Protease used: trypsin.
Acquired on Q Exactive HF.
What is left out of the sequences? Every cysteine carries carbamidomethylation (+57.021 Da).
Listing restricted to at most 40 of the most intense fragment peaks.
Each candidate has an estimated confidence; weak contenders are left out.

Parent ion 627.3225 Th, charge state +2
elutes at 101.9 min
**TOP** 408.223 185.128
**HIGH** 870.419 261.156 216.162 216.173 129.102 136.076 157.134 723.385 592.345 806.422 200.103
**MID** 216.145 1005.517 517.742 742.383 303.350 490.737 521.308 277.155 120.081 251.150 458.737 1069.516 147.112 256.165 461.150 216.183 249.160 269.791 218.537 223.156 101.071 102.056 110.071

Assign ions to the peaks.
147.112 y1 | 261.156 y3 | 408.223 y4 | 521.308 y5 | 592.345 y6 | 723.385 y7 | 870.419 y8 | 1069.516 y10 | 185.128 b2 | 256.165 b3 | 129.102 y1-18 | 806.422 y8-64 | 1005.517 y10-64 | 157.134 a2 | 200.103 AQ internal | 101.071 Imm-Q | 120.081 Imm-F

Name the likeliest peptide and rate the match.
- IAAQM[Oxidation]MAIFGGK, probability 0.98

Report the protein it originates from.
Quinone-reactive Ni/Fe-hydrogenase large chain (NAMH_0575, B9L8N3, Nautilia profundicola), residues 205 to 216.

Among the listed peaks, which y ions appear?
y1, y3, y4, y5, y6, y7, y8 and y10.

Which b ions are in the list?
b2 and b3.